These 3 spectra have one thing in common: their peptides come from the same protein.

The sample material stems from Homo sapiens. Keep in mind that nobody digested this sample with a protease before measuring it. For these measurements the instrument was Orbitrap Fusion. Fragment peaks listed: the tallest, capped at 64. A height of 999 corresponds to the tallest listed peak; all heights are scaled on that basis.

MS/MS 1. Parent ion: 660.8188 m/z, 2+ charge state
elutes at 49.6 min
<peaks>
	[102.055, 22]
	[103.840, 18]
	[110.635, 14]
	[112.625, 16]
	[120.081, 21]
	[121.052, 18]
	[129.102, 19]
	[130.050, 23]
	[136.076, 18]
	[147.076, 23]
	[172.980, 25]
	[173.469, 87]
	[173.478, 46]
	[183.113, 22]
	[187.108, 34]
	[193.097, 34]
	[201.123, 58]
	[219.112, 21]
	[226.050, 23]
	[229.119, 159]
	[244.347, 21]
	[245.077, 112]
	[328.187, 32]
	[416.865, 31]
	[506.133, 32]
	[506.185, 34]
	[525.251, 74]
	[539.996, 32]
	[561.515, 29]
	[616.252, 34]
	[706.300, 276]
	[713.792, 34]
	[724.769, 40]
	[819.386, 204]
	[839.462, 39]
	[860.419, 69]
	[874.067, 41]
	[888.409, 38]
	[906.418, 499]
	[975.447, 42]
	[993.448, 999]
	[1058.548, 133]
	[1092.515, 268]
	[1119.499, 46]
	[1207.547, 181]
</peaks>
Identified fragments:
706.300 y6+
819.386 y7+ +L
906.418 y8+ +S
993.448 y9+ +S
1092.515 y10+ +V
1207.547 y11+ +D
229.119 b2+ +LD
328.187 b3+ +V
1058.548 b10+
245.077 y2-H2O+
888.409 y8-H2O+
975.447 y9-H2O+
201.123 a2+
187.108 internal VS
102.055 imm E
Potential peptides:
1. LDVSSLSRAEED, 99%

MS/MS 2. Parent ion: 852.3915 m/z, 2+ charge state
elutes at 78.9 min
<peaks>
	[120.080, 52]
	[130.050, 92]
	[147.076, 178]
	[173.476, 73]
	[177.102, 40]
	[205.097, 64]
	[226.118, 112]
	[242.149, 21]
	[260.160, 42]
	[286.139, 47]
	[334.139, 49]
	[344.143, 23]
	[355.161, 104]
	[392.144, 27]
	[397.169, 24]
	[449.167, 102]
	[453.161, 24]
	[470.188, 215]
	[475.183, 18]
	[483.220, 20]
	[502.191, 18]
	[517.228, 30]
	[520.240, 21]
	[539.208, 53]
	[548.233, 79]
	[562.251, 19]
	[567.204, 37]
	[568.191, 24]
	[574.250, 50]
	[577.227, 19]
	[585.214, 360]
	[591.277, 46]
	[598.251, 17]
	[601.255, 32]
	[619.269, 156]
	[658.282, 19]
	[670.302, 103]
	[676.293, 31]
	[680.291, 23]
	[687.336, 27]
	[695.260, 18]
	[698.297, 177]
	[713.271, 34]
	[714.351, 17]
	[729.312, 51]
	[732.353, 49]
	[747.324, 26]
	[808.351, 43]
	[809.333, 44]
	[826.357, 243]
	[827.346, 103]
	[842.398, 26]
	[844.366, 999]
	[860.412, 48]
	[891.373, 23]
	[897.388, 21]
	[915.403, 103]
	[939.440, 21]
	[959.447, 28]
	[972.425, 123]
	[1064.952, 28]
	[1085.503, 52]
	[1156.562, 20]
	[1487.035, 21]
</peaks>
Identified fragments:
147.076 y1+ +Q
260.160 y2+ +L
844.366 y7+
915.403 y8+ +A
972.425 y9+ +G
1085.503 y10+ +I
205.097 b2+ +GF
334.139 b3+ +E
449.167 b4+ +D
548.233 b5+ +V
619.269 b6+ +A
732.353 b7+ +I
860.412 b9+ +GA
130.050 y1-NH3+
242.149 y2-H2O+
826.357 y7-H2O+
827.346 y7-NH3+
897.388 y8-H2O+
601.255 b6-H2O+
714.351 b7-H2O+
842.398 b9-H2O+
177.102 a2+
520.240 a5+
591.277 a6+
226.118 internal PQ
286.139 internal DVA
344.143 internal EDV
355.161 internal PQE
392.144 internal FED
470.188 internal PQED
585.214 internal PQEDD
698.297 internal PQEDDL
120.080 imm F
Potential peptides:
1. GFEDVAIGAPQEDDLQ, 99%

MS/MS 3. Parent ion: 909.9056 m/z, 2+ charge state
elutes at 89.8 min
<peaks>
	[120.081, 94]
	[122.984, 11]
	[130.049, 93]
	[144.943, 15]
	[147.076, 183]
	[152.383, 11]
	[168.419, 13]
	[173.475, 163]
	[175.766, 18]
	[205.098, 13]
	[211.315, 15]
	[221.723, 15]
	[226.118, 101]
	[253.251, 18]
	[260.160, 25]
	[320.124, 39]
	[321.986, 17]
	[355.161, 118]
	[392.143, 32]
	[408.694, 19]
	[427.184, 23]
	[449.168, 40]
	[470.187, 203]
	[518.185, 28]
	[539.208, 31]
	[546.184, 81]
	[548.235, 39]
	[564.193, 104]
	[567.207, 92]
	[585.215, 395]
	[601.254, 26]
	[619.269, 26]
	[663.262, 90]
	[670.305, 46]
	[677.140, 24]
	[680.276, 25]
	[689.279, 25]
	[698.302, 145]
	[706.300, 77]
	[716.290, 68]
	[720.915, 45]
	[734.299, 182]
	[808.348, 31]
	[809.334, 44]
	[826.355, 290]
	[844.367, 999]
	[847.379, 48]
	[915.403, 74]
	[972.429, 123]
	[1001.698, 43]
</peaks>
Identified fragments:
147.076 y1+ +Q
260.160 y2+ +L
844.367 y7+
915.403 y8+ +A
972.429 y9+ +G
320.124 b3+ +DGF
449.168 b4+ +E
564.193 b5+ +D
663.262 b6+ +V
734.299 b7+ +A
847.379 b8+ +I
130.049 y1-NH3+
826.355 y7-H2O+
546.184 b5-H2O+
716.290 b7-H2O+
706.300 a7+
205.098 internal GF
226.118 internal PQ
355.161 internal PQE
392.143 internal FED
470.187 internal PQED
585.215 internal PQEDD
698.302 internal PQEDDL
120.081 imm F
Potential peptides:
1. DGFEDVAIGAPQEDDLQ, 99%

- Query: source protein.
  Integrin alpha-4 (ITGA4, P13612).

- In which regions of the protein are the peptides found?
  DGFEDVAIGAPQEDDLQ (381-397), GFEDVAIGAPQEDDLQ (382-397), LDVSSLSRAEED (730-741).

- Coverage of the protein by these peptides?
  The peptides cover 29 of the 1032 residues, i.e. 3%.